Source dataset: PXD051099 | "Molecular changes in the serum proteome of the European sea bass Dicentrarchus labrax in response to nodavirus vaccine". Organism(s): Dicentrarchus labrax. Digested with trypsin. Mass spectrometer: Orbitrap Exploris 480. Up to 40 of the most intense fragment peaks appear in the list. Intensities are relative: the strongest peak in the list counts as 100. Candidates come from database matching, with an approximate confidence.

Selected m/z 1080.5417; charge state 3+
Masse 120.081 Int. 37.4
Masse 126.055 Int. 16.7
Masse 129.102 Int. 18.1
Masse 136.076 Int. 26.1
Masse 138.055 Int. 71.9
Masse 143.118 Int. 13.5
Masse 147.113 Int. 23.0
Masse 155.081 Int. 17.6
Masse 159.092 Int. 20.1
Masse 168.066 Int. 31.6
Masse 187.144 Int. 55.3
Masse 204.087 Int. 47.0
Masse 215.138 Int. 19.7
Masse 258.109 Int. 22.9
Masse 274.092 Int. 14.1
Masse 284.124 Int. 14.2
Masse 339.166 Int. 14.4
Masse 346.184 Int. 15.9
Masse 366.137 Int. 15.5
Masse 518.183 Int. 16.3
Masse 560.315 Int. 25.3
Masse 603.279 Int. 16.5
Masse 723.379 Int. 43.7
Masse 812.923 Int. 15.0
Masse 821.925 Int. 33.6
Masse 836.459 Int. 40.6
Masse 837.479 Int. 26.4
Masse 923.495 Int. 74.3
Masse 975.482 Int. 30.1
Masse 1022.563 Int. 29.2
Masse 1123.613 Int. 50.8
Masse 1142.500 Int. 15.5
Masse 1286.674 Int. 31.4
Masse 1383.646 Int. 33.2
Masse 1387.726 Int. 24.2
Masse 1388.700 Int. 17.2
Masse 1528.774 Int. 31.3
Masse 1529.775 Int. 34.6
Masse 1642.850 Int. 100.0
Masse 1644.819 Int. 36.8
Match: TIPGETSTYTFTGLQPGTTYTVSLYTLNGR
P(correct): 90%
Runners-up: nothing close
Elemental formula: C145H223N35O49
Theoretical neutral mass: 3238.6034 Da
Intensity explained: 59%
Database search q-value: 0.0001
From protein: Fibronectin (fn1b, A0A8C4NUH6)
Position in protein: 1951-1980
Order not shown by the fragments: T1-I2, P3-Q15, P16-T18, T26-L27, N28-R30
Labelled peaks: 346.184 y3; 560.315 y5; 723.379 y6; 836.459 y7; 923.495 y8; 1022.563 y9; 1123.613 y10; 1286.674 y11; 1387.726 y12; 1642.850 y15; 821.925 y15++; 215.138 b2; 1528.774 y14-NH3; 812.923 y15-H2O++; 187.144 a2; 155.081 int. PG; 284.124 int. PGE; 120.081 immonium F; 136.076 immonium Y; 1529.775 y14-NH3 iso1